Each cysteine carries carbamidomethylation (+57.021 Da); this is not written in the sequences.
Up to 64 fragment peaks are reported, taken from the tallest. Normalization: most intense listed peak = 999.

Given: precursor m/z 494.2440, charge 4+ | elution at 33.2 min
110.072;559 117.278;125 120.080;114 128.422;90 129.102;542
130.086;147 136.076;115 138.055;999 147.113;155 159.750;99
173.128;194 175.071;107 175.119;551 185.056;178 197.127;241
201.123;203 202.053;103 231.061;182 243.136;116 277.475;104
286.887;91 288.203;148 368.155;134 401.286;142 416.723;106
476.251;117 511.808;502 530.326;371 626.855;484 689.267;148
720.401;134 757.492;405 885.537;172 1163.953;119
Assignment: AM(ox)DDSSVTEHQKVELLR, 99%
Mods: oxidation on M2; Molecular formula: C81H136N24O31S; Calculated monoisotopic mass: 1972.9524 Da; Explained intensity: 51%; Backbone bonds with an ion: 7 of 16; Protein: Carnitine O-acetyltransferase (CRAT, P43155); Position in protein: 481-497; Organism: Homo sapiens; Measured neutral mass: 1972.947 Da
Explained peaks:
y1 +R	175.119
y2 +L	288.203
y3 +L	401.286
y4 +E	530.326
y6 +KV	757.492
y8²⁺ +HQ	511.808
y10²⁺ +TE	626.855
internal VT-CO	173.128
internal SS	175.071
internal VT	201.123
internal DD	231.061
internal EL	243.136
internal TEH	368.155
imm. H	110.072

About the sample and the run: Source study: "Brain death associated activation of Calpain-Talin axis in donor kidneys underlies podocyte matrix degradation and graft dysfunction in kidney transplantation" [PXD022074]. Organism of origin: Homo sapiens. Peptides were generated by digestion with trypsin. Source instrument: Q Exactive HF.